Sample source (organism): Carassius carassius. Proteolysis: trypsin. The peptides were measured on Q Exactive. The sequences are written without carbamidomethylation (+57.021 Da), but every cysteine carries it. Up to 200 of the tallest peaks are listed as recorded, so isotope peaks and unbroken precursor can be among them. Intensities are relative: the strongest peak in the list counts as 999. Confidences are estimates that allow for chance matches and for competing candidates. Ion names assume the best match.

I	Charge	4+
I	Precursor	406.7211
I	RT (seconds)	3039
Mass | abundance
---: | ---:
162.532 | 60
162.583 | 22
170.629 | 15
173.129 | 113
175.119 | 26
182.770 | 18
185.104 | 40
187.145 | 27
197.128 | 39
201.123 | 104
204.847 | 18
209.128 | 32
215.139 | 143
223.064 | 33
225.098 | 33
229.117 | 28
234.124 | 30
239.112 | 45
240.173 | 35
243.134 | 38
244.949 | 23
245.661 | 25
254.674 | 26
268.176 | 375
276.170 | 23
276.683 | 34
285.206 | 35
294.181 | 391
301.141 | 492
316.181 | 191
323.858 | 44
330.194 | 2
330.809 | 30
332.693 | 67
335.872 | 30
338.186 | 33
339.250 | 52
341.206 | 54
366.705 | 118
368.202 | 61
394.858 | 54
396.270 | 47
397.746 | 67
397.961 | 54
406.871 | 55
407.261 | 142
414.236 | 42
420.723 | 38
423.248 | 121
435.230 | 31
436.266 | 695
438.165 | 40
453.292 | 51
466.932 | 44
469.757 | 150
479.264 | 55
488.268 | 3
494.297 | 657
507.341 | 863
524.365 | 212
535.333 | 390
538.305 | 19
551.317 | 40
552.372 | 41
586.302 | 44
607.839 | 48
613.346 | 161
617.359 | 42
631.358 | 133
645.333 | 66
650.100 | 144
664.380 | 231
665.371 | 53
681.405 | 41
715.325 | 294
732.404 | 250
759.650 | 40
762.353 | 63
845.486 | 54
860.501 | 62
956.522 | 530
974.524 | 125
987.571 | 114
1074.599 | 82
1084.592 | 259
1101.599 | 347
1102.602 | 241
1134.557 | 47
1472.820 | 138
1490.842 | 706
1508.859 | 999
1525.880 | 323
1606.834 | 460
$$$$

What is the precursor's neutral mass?
The expression (m/z − 1.00728) × 4 evaluates to 1622.855 Da.

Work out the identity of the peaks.
- y2 +FK, 294.181
- y4 +SL, 494.297
- y5 +H, 631.358
- y5++, 316.181
- y6 +T, 732.404
- y6++, 366.705
- y7 +L, 845.486
- y7++, 423.248
- y8 +E, 974.524
- b2 +KR, 285.206
- y2-H2O, 276.170
- y5-H2O, 613.346
- y8-H2O, 956.522
- b2-NH3, 268.176
- b4-H3PO4, 453.292
- b5-H3PO4++, 276.683
- b6-H3PO4, 681.405
- b6-NH3, 762.353
- b6-H3PO4++, 341.206
- b7-H3PO4++, 397.746

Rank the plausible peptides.
KRVS[+79.9663]VELTHSLFK (prob. 99%)

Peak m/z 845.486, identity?
The peak at m/z 845.486 comes from y7, that is, the last 7 residues (LTHSLFK), charge 1+.

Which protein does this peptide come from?
Junction plakoglobin-like (LOC113110767, A0A6P6QBE9, Carassius auratus), residues 651 to 663; number of other genes with the same peptide: 5.